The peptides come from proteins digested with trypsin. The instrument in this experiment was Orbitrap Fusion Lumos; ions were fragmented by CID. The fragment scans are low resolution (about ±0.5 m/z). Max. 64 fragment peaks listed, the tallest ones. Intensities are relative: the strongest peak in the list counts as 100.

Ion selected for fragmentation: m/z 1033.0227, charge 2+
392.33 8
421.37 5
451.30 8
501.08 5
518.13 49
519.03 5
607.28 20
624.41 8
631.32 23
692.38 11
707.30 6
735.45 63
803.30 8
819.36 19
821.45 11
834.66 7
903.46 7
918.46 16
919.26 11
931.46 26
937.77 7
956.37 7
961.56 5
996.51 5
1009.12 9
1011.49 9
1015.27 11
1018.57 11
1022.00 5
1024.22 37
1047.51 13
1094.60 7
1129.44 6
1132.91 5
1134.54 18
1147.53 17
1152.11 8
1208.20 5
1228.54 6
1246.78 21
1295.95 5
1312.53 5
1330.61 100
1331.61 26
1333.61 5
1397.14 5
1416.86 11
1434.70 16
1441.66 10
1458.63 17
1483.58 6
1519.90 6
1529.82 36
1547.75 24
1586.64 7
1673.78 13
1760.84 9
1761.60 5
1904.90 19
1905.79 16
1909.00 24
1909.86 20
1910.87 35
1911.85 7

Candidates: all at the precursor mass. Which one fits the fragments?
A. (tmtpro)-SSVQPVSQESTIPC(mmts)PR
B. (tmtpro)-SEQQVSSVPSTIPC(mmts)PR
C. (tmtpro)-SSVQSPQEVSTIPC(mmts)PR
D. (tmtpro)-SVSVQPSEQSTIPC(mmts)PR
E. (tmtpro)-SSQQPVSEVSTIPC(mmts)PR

(tmtpro)-SSQQPVSEVSTIPC(mmts)PR (E). Matched b and y ions stand at 12 for A, 12 for B, 15 for C, 10 for D and 21 for E.

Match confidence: high, 99%
Peak assignments:
392.33,b1
451.30,a2
501.08,y4-NH3
518.13,y4
519.03,y4 M+1
607.28,b3
631.32,y5
707.30,a4
735.45,b4
819.36,y7
903.46,a6
918.46,y8
931.46,b6
1018.57,b7
1024.22,p-H2O²⁺
1047.51,y9
1129.44,b8-H2O
1134.54,y10
1147.53,b8
1228.54,b9-H2O
1312.53,y12-H2O
1330.61,y12
1331.61,y12 M+1
1333.61,b10
1434.70,b11
1441.66,y13-NH3
1458.63,y13
1529.82,b12-H2O
1547.75,b12
1586.64,y14
1673.78,y15